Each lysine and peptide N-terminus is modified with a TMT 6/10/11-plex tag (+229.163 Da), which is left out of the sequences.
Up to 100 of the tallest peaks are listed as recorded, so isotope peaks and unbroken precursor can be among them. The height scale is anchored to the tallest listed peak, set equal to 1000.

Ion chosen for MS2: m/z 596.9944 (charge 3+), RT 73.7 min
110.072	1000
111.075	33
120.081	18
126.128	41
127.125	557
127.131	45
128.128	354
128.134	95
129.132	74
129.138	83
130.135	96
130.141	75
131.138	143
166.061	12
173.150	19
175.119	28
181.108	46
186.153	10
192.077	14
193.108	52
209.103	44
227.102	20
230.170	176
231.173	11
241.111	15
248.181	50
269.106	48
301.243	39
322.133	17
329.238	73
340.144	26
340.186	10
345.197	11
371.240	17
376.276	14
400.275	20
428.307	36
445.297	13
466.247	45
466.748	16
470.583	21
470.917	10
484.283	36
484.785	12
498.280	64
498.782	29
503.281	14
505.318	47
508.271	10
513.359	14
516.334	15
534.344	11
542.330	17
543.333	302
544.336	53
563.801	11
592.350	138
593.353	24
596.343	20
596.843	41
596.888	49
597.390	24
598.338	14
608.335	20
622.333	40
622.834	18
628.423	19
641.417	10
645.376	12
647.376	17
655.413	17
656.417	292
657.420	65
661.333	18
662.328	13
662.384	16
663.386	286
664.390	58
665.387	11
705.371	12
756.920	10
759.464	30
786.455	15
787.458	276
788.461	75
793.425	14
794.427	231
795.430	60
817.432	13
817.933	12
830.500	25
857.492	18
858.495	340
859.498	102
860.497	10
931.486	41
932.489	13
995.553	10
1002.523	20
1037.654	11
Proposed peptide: VVDLMAHMASKE (99%)
Mods: only the fixed ones; Chemical formula: C72[13C]8H135N17[15N]2O22S2; Matched intensity: 87%
Ions assigned: y2 at 505.318 | y3 at 592.350 | y4 at 663.386 | y5 at 794.427 | y6 at 931.486 | y6(2+) at 466.247 | y7 at 1002.523 | b1 at 329.238 | b2 at 428.307 | b3 at 543.333 | b4 at 656.417 | b5 at 787.458 | b6 at 858.495 | b7 at 995.553 | b7(2+) at 498.280 | b8(2+) at 563.801 | y4-18 at 645.376 | a1 at 301.243 | a4 at 628.423 | a5 at 759.464 | a6 at 830.500 | int. AH-28 at 181.108 | int. AH at 209.103 | int. HM-28 at 241.111 | int. HM at 269.106 | int. MAH at 340.144 | int. SK at 445.297 | int. ASK at 516.334 | int. MASK at 647.376 | imm H at 110.072 | intact tag at 230.170 | reporter at 126.128 | reporter at 127.125 | reporter at 127.131 | reporter at 128.128 | reporter at 128.134 | reporter at 129.132 | reporter at 129.138 | reporter at 130.135 | reporter at 130.141 | reporter at 131.138 | imm H+i at 111.075 | intact tag+i at 231.173 | y6(2+)+i at 466.748 | b7(2+)+i at 498.782 | b3+i at 544.336 | y3+i at 593.353 | b4+i at 657.420 | y4+i at 664.390 | y4+2i at 665.387 | b5+i at 788.461 | y5+i at 795.430 | b6+i at 859.498 | b6+2i at 860.497 | y6+i at 932.489

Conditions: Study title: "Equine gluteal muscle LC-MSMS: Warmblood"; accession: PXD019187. Organism of origin: Equus caballus. Recorded for this sample: strain: Warmblood; material: gluteus medius muscle; mixed groups: myofibrillar myopathy and control horses in one TMT10 set; extract: RIPA buffer protein extract, tryptic peptides. Digest: trypsin. The mass spectrometer was Q Exactive HF.